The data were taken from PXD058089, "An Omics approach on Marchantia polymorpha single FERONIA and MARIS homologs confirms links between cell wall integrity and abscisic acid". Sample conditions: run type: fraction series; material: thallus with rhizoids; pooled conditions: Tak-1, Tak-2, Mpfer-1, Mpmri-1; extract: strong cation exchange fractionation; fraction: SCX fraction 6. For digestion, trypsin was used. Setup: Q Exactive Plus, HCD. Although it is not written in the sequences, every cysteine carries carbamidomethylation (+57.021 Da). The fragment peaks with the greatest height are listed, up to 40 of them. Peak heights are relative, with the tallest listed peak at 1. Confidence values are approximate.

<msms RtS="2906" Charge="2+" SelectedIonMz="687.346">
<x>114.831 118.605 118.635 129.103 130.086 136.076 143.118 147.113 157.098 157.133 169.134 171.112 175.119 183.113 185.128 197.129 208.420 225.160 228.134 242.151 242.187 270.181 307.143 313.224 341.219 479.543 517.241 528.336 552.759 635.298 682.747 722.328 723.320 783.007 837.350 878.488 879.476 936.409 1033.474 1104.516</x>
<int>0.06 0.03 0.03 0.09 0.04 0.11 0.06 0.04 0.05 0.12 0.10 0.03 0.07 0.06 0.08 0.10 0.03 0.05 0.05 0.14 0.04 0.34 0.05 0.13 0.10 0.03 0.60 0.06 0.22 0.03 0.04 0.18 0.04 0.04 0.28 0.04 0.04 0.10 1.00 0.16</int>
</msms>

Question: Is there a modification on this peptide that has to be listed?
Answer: No modification to report.

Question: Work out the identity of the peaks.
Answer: {"129.103": "a2", "143.118": "int GI-CO", "157.098": "b2", "157.133": "int IA-CO", "169.134": "int PV-CO", "171.112": "int GI", "175.119": "y1", "185.128": "int IA", "197.129": "int PV", "242.151": "int GIA", "242.187": "a3", "270.181": "b3", "313.224": "a4", "341.219": "b4", "517.241": "y9^2", "552.759": "y10^2", "635.298": "y5", "722.328": "y6", "837.350": "y7", "1033.474": "y9", "1104.516": "y10"}

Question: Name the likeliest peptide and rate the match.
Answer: VGIAPVDSCSNVR, 0.99

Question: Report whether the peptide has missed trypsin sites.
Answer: Count: 0.